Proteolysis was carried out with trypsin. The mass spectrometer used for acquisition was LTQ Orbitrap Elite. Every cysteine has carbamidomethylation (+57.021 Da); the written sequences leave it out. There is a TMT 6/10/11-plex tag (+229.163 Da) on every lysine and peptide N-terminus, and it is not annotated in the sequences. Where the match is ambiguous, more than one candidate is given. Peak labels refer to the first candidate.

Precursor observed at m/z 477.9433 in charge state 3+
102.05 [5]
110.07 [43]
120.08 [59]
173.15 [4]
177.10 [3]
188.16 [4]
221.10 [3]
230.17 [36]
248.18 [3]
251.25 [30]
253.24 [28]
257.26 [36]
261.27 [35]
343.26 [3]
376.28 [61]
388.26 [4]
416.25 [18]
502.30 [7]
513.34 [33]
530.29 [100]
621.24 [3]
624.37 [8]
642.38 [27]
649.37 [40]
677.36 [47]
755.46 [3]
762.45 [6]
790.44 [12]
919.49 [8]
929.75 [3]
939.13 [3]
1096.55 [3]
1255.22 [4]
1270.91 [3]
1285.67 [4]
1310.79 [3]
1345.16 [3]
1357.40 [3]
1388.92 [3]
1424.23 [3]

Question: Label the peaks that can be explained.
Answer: 376.28 [y(1)] | 513.34 [y(2)] | 642.38 [y(3)] | 755.46 [y(4)] | 416.25 [b(1)] | 530.29 [b(2)] | 677.36 [b(3)] | 790.44 [b(4)] | 919.49 [b(5)] | 624.37 [y(3)-H2O] | 388.26 [a(1)] | 502.30 [a(2)] | 649.37 [a(3)] | 762.45 [a(4)] | 102.05 [immonium E] | 110.07 [immonium H] | 120.08 [immonium F] | 230.17 [whole tag]

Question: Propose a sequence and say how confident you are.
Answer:
#1 WNFLEHK | 99%

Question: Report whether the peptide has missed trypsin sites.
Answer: None present.

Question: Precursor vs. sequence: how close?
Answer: Taking 477.9431 as the calculated m/z, the error equals +0.3 ppm.

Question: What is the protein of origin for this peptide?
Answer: DNA topoisomerase I (MGAL_10B022639, A0A8B6CL61), residues 434 to 440.